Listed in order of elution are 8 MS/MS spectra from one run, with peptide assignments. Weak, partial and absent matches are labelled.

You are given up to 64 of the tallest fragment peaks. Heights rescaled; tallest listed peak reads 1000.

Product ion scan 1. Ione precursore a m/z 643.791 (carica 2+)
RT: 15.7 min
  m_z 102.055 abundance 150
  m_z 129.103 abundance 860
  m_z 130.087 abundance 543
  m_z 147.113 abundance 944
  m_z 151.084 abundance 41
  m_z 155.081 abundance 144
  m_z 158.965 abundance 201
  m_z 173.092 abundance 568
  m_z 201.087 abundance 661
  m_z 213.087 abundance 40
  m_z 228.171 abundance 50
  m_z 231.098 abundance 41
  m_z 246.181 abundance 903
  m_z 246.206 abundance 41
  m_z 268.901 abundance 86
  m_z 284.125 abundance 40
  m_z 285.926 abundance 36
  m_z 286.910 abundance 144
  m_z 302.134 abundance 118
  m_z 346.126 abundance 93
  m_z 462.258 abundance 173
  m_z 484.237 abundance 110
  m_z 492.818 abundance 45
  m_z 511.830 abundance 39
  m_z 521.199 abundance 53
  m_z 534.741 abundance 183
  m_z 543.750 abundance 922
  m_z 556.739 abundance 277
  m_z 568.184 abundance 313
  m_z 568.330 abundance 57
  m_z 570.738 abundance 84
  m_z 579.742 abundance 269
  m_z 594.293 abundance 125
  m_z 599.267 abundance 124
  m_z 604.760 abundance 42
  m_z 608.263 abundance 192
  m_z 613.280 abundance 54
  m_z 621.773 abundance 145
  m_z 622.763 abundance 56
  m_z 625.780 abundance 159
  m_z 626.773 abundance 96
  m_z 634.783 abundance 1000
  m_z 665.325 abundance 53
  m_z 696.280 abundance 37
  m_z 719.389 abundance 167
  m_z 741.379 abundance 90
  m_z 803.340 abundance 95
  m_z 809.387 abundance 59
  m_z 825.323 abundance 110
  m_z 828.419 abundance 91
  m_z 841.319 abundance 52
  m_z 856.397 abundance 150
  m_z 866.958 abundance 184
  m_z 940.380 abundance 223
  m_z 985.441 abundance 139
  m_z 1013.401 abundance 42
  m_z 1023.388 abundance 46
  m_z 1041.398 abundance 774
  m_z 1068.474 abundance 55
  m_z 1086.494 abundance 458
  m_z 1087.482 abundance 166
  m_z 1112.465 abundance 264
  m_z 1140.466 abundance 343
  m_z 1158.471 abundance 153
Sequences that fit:
1) AETEDKESEVK + a sodium ion in place of a proton (+21.982 Da) (site open) (confidence 0.90)
Measured neutral mass: 1285.567 Da
Explained peaks:
m/z 147.113: y1
m/z 246.181: y2
m/z 462.258: y4
m/z 719.389: y6
m/z 985.441: y8
m/z 1086.494: y9
m/z 543.750: y9++
m/z 201.087: b2
m/z 302.134: b3
m/z 568.184: b5
m/z 696.280: b6
m/z 825.323: b7
m/z 1041.398: b9
m/z 521.199: b9++
m/z 1140.466: b10
m/z 570.738: b10++
m/z 129.103: y1-H2O
m/z 130.087: y1-NH3
m/z 228.171: y2-H2O
m/z 1068.474: y9-H2O
m/z 534.741: y9-H2O++
m/z 599.267: y10-H2O++
m/z 284.125: b3-H2O
m/z 1023.388: b9-H2O
m/z 173.092: a2
m/z 1013.401: a9
m/z 1112.465: a10
m/z 634.783: prec-H2O++
m/z 213.087: internal ET-H2O
m/z 231.098: internal ET
m/z 346.126: internal ESE
m/z 102.055: immonium E

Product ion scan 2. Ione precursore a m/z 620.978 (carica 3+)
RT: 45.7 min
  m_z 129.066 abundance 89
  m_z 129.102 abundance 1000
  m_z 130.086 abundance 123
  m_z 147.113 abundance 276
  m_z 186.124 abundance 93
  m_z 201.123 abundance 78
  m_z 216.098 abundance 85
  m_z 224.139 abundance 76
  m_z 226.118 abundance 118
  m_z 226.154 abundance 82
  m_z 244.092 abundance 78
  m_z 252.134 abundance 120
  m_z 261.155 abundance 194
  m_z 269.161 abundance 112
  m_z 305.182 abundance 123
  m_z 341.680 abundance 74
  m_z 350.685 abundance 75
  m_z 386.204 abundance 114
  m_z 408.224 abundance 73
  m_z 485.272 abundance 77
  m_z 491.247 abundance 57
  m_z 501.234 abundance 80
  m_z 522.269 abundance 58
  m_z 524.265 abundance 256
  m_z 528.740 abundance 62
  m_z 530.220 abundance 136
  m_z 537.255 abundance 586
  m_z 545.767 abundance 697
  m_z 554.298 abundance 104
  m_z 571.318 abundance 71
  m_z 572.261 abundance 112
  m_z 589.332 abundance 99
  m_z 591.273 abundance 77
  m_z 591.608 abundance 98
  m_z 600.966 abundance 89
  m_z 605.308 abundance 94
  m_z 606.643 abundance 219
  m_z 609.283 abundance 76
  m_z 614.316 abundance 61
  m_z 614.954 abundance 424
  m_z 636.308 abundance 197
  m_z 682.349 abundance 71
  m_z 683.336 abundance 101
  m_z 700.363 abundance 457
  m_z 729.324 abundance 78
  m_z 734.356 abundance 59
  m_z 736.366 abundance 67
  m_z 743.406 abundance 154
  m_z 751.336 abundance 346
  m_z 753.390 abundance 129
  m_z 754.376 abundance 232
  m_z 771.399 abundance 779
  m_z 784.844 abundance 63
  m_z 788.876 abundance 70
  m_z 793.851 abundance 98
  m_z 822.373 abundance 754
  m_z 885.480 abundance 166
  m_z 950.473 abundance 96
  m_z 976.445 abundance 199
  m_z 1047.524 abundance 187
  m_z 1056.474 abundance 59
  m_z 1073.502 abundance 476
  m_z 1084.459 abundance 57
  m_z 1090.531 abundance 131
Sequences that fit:
1) KLNESQAPK(carb)ADNNFNK (confidence 0.90)
Organism: Staphylococcus aureus; Measured neutral mass: 1859.912 Da
Explained peaks:
m/z 147.113: y1
m/z 261.155: y2
m/z 408.224: y3
m/z 522.269: y4
m/z 636.308: y5
m/z 751.336: y6
m/z 822.373: y7
m/z 1090.531: y9
m/z 545.767: y9++
m/z 485.272: b4
m/z 700.363: b6
m/z 350.685: b6++
m/z 771.399: b7
m/z 386.204: b7++
m/z 129.102: y1-H2O
m/z 130.086: y1-NH3
m/z 976.445: y8-NH3
m/z 1073.502: y9-NH3
m/z 537.255: y9-NH3++
m/z 554.298: b5-H2O
m/z 682.349: b6-H2O
m/z 683.336: b6-NH3
m/z 341.680: b6-H2O++
m/z 753.390: b7-H2O
m/z 754.376: b7-NH3
m/z 743.406: a7
m/z 216.098: internal SQ
m/z 244.092: internal NE
m/z 269.161: internal PK(carb)

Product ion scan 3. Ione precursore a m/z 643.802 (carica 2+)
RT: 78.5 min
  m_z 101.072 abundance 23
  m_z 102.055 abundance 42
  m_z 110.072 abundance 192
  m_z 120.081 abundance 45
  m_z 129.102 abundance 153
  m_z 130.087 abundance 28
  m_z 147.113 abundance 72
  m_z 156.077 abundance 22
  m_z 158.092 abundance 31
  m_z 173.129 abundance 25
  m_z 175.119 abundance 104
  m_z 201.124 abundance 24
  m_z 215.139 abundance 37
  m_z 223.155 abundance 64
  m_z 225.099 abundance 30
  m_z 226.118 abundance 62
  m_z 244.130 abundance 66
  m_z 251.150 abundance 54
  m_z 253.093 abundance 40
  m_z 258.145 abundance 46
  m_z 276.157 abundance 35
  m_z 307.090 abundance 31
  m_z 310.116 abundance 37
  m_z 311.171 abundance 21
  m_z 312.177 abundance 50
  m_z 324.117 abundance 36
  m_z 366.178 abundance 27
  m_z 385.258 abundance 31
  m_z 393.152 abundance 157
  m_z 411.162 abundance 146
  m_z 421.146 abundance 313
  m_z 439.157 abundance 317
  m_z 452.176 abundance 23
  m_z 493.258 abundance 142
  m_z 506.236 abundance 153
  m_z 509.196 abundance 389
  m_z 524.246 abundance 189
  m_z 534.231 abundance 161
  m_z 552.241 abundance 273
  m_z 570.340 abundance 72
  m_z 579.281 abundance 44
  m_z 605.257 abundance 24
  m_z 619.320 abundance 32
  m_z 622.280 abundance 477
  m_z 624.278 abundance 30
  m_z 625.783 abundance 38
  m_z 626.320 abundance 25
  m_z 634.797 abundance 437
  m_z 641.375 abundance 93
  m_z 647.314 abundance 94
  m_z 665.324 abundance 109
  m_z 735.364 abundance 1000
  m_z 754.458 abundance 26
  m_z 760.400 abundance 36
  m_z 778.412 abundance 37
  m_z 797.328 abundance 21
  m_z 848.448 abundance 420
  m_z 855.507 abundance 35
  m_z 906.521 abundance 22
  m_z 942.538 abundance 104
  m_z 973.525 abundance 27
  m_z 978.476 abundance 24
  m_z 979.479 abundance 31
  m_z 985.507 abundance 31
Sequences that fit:
1) EGDHIIIGQC[+45.9877]R (confidence 0.45)
2) EGDHLIIGQC[+45.9877]R (confidence 0.45)
I/L variants: identical fragment masses.
Measured neutral mass: 1285.589 Da
Explained peaks, assuming the first:
m/z 175.119: y1
m/z 324.117: y2
m/z 452.176: y3
m/z 509.196: y4
m/z 622.280: y5
m/z 735.364: y6
m/z 848.448: y7
m/z 985.507: y8
m/z 493.258: y8++
m/z 579.281: y10++
m/z 439.157: b4
m/z 552.241: b5
m/z 665.324: b6
m/z 778.412: b7
m/z 158.092: y1-NH3
m/z 307.090: y2-NH3
m/z 605.257: y5-NH3
m/z 421.146: b4-H2O
m/z 534.231: b5-H2O
m/z 647.314: b6-H2O
m/z 760.400: b7-H2O
m/z 102.055: a1
m/z 411.162: a4
m/z 524.246: a5
m/z 634.797: prec-H2O++
m/z 223.155: internal HI-CO
m/z 225.099: internal DH-CO
m/z 251.150: internal HI
m/z 253.093: internal DH
m/z 310.116: internal GDH
m/z 366.178: internal DHI
m/z 101.072: immonium Q
m/z 110.072: immonium H

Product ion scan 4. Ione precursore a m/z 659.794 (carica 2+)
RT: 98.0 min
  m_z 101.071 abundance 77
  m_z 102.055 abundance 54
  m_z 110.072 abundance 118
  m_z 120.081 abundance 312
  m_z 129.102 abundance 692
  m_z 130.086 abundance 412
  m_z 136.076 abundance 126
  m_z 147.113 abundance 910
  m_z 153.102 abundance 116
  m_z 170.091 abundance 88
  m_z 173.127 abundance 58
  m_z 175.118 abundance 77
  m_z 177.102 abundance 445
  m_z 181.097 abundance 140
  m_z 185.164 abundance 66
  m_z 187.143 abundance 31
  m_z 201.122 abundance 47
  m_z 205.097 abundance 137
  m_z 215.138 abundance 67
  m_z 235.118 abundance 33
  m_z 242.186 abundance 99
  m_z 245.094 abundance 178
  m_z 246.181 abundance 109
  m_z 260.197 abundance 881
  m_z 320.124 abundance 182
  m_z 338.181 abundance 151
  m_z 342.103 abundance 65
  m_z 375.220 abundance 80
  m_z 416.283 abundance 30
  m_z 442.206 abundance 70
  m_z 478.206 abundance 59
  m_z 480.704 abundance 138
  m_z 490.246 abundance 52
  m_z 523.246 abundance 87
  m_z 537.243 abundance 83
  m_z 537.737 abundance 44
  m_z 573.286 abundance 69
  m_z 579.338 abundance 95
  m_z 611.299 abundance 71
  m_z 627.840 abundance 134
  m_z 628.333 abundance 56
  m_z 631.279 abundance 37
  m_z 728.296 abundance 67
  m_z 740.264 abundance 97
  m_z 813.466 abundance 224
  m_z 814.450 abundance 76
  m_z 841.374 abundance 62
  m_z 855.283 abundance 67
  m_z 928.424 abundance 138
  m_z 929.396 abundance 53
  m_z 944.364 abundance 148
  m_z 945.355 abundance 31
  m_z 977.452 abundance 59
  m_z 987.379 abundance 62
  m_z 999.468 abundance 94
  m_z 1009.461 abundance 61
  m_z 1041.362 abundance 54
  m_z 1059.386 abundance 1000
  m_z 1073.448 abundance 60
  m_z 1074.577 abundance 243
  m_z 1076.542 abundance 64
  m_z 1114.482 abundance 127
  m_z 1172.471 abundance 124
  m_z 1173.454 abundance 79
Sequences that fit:
1) GFDASLSEDDIK with a sodium ion in place of a proton (+21.982 Da) (unlocalised) (confidence 0.90)
Measured neutral mass: 1317.573 Da
Explained peaks:
m/z 147.113: y1
m/z 260.197: y2
m/z 375.220: y3
m/z 490.246: y4
m/z 728.296: y6
m/z 928.424: y8
m/z 999.468: y9
m/z 1114.482: y10
m/z 631.279: y11++
m/z 205.097: b2
m/z 320.124: b3
m/z 944.364: b9
m/z 1059.386: b10
m/z 1172.471: b11
m/z 129.102: y1-H2O
m/z 130.086: y1-NH3
m/z 242.186: y2-H2O
m/z 1041.362: b10-H2O
m/z 177.102: a2
m/z 173.127: internal SL-CO
m/z 201.122: internal SL
m/z 120.081: immonium F

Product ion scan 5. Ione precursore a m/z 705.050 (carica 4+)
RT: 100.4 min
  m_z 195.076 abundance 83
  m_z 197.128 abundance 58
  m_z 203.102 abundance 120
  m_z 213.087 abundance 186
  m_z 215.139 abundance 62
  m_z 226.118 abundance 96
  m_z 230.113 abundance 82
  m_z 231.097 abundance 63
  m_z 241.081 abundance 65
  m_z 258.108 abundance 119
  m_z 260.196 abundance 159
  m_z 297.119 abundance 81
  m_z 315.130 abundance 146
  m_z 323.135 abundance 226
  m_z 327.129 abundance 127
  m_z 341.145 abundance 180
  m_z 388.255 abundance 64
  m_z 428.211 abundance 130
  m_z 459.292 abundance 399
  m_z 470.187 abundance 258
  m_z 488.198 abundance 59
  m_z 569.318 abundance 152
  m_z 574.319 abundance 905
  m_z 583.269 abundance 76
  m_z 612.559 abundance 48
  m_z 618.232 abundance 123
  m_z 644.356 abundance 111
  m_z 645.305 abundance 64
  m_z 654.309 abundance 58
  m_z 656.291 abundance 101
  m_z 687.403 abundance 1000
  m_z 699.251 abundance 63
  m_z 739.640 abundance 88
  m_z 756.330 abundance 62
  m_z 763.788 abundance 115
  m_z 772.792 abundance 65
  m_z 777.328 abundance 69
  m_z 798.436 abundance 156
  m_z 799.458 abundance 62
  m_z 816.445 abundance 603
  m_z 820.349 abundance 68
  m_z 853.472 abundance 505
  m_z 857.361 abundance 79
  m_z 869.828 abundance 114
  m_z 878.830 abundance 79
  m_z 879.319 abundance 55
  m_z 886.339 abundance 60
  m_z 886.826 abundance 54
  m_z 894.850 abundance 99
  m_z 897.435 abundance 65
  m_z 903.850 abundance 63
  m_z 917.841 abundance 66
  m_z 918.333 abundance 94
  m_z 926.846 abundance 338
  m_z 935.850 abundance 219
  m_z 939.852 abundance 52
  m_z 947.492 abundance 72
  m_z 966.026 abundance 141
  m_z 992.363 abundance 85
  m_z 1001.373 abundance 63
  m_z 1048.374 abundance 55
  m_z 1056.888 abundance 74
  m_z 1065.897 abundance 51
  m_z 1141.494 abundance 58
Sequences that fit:
1) ETQELAKDEDM(ox)AEPDNMEIDAQIK, carrying a calcium ion in place of two protons (+37.947 Da) at an undetermined site (confidence 0.75)
2) ETQELAKDEDMAEP(ox)DNMEIDAQIK + a calcium ion in place of two protons (+37.947 Da) (site open) (confidence 0.15)
Same sequence; the site is what is uncertain.
Measured neutral mass: 2816.171 Da
Explained peaks, assuming the first:
m/z 260.196: y2
m/z 388.255: y3
m/z 459.292: y4
m/z 574.319: y5
m/z 687.403: y6
m/z 816.445: y7
m/z 947.492: y8
m/z 739.640: y19+++
m/z 777.328: y20+++
m/z 820.349: y21+++
m/z 231.097: b2
m/z 488.198: b4
m/z 772.792: b13++
m/z 878.830: b15++
m/z 935.850: b16++
m/z 1001.373: b17++
m/z 1065.897: b18++
m/z 798.436: y7-H2O
m/z 213.087: b2-H2O
m/z 341.145: b3-H2O
m/z 470.187: b4-H2O
m/z 583.269: b5-H2O
m/z 654.309: b6-H2O
m/z 897.435: b8-H2O
m/z 1141.494: b10-H2O
m/z 763.788: b13-H2O++
m/z 869.828: b15-H2O++
m/z 926.846: b16-H2O++
m/z 992.363: b17-H2O++
m/z 1056.888: b18-H2O++
m/z 203.102: a2
m/z 230.113: internal TQ
m/z 258.108: internal QE
m/z 315.130: internal DAQ
m/z 327.129: internal PDN
m/z 428.211: internal IDAQ

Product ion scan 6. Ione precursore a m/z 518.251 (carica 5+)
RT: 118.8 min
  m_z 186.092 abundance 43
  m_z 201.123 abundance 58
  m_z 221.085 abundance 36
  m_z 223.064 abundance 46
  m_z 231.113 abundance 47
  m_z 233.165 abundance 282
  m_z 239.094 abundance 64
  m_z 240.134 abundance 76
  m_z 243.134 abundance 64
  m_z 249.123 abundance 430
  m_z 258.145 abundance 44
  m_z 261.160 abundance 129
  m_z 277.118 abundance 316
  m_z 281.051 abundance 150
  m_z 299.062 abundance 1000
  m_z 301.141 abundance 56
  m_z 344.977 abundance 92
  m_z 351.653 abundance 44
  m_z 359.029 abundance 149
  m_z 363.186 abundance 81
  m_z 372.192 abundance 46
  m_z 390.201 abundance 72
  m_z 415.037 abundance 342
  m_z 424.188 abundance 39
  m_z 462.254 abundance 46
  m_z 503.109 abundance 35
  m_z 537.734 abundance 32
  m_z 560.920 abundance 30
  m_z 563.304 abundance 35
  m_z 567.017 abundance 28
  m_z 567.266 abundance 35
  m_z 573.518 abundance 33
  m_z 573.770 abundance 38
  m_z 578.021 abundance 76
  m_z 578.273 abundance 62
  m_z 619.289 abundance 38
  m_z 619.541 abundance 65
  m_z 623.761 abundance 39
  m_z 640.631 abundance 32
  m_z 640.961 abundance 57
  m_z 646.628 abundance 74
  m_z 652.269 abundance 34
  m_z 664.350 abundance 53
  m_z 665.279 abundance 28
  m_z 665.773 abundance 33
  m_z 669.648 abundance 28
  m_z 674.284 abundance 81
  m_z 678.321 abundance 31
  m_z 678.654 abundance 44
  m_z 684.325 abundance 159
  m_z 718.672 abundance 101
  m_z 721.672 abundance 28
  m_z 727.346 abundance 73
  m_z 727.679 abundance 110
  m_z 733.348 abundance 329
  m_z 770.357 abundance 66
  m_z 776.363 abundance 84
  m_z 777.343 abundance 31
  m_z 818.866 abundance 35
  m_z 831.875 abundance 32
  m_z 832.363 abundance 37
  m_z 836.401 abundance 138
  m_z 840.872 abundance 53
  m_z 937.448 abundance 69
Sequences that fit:
1) LFEFLEKPHVTGDVTGDTTVSEK with a calcium ion in place of two protons (+37.947 Da) (unlocalised) (confidence 0.90)
Measured neutral mass: 2586.219 Da
Explained peaks:
m/z 363.186: y3
m/z 462.254: y4
m/z 563.304: y5
m/z 664.350: y6
m/z 836.401: y8
m/z 937.448: y9
m/z 623.761: y12++
m/z 674.284: y13++
m/z 840.872: y16++
m/z 560.920: y16+++
m/z 646.628: y18+++
m/z 684.325: y19+++
m/z 733.348: y20+++
m/z 261.160: b2
m/z 390.201: b3
m/z 776.363: b13++
m/z 258.145: y2-H2O
m/z 665.279: y13-H2O++
m/z 665.773: y13-NH3++
m/z 831.875: y16-H2O++
m/z 832.363: y16-NH3++
m/z 372.192: b3-H2O
m/z 233.165: a2
m/z 424.188: internal FEF

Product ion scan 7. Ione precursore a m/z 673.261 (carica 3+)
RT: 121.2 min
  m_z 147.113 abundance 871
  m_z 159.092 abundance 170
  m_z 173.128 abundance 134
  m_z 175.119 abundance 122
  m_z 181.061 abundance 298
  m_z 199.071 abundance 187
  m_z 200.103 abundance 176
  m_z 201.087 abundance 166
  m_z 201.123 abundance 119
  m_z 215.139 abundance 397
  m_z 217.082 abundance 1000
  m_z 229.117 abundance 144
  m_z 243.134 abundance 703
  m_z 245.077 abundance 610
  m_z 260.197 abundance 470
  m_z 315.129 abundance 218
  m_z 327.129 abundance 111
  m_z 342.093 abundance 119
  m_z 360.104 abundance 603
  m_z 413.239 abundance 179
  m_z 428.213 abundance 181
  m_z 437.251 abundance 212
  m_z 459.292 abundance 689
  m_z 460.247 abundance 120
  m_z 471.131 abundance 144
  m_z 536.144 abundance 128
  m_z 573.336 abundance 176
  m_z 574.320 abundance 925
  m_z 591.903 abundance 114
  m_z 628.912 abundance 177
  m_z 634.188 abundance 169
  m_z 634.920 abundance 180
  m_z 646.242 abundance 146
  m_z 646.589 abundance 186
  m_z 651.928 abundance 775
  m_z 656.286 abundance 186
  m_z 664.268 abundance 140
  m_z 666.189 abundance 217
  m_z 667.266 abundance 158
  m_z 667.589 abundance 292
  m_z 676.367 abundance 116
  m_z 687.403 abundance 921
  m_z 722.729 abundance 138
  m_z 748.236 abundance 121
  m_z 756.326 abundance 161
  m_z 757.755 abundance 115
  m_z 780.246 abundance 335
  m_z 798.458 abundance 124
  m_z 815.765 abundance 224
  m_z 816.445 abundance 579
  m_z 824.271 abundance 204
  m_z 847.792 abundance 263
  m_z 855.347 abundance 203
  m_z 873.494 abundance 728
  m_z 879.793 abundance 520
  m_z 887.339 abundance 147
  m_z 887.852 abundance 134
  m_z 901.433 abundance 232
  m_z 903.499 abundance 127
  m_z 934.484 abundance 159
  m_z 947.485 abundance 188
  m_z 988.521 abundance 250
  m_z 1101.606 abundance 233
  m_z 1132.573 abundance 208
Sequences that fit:
1) DEDM(ox)AEPDNMEIDAQIK, carrying a calcium ion in place of two protons (+37.947 Da) at an undetermined site (confidence 0.85)
Measured neutral mass: 2016.761 Da
Explained peaks:
m/z 147.113: y1
m/z 260.197: y2
m/z 459.292: y4
m/z 574.320: y5
m/z 687.403: y6
m/z 816.445: y7
m/z 947.485: y8
m/z 656.286: y11++
m/z 756.326: y13++
m/z 591.903: y15+++
m/z 634.920: y16+++
m/z 245.077: b2
m/z 360.104: b3
m/z 342.093: b3-H2O
m/z 217.082: a2
m/z 651.928: prec-CH4SO+++
m/z 667.589: prec-NH3+++
m/z 200.103: internal AQ
m/z 201.087: internal AE
m/z 201.123: internal ID-CO
m/z 215.139: internal EI-CO
m/z 229.117: internal ID
m/z 243.134: internal EI
m/z 315.129: internal DAQ
m/z 428.213: internal IDAQ

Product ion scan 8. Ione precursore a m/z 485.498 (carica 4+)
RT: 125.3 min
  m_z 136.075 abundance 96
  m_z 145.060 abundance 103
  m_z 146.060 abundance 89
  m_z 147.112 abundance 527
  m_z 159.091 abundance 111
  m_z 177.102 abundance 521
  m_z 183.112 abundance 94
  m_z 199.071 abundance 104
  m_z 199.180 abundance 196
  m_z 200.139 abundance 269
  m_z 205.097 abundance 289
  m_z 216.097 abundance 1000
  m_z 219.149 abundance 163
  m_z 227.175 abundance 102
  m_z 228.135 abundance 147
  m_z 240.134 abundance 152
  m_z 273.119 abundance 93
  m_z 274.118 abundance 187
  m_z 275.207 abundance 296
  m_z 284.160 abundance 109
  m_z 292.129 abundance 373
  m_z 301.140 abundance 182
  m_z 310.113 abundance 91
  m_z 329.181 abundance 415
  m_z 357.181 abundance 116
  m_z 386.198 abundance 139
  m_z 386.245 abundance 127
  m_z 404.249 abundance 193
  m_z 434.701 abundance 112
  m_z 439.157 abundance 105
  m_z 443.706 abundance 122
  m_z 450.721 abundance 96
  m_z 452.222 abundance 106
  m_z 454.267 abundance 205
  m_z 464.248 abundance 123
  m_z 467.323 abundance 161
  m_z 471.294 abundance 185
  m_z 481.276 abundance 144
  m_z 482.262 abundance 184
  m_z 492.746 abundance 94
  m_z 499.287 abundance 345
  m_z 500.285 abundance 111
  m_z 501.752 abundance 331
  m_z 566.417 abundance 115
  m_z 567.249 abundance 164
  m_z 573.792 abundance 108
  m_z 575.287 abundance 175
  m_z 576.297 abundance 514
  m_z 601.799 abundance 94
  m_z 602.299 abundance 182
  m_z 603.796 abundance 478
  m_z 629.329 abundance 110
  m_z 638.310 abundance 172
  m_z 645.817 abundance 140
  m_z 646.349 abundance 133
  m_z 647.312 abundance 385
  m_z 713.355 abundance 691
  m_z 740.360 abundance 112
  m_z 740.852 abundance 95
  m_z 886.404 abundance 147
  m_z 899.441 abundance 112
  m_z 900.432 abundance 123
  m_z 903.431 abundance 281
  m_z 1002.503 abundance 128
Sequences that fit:
1) TNILGFSGFVW(kyn)HGDEKK (confidence 0.90)
Measured neutral mass: 1937.963 Da
Explained peaks:
m/z 147.112: y1
m/z 275.207: y2
m/z 404.249: y3
m/z 576.297: y5
m/z 713.355: y6
m/z 357.181: y6++
m/z 903.431: y7
m/z 452.222: y7++
m/z 1002.503: y8
m/z 501.752: y8++
m/z 575.287: y9++
m/z 603.796: y10++
m/z 647.312: y11++
m/z 216.097: b2
m/z 329.181: b3
m/z 499.287: b5
m/z 646.349: b6
m/z 886.404: y7-NH3
m/z 443.706: y7-NH3++
m/z 492.746: y8-H2O++
m/z 638.310: y11-H2O++
m/z 740.852: y13-NH3++
m/z 199.071: b2-NH3
m/z 481.276: b5-H2O
m/z 482.262: b5-NH3
m/z 629.329: b6-NH3
m/z 471.294: a5
m/z 145.060: internal SG
m/z 177.102: internal GF-CO
m/z 199.180: internal IL-CO
m/z 200.139: internal NI-CO
m/z 205.097: internal GF
m/z 227.175: internal IL
m/z 228.135: internal NI
m/z 274.118: internal GFS-H2O
m/z 292.129: internal GFS
m/z 310.113: internal HGD
m/z 439.157: internal HGDE
m/z 159.091: immonium W

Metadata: Taxon: Arabidopsis thaliana. The study asks how GSK3 (ASKβ/AtSK31)-mediated phosphorylation of the chromatin protein DEK3 at T313 changes nuclear DEK3 protein complexes in Arabidopsis. GFP immunoprecipitations from cross-linked nuclear extracts of seedlings expressing wild-type DEK3-GFP, phospho-null T313A or phospho-mimic T313D DEK3-GFP were compared with untagged Col-0 controls, in three batches. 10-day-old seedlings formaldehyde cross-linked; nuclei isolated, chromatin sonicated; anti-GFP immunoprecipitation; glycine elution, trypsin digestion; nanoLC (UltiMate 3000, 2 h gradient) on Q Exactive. Conditions of this sample: material: seedling nuclei; time: 10 days old; genotype: DEK3 T313A-GFP (phospho-null); treatment: GFP immunoprecipitation; extract: anti-GFP pull-down of cross-linked nuclear extract. Enzyme used for proteolysis: trypsin. Instrument: Q Exactive; fragmentation: HCD.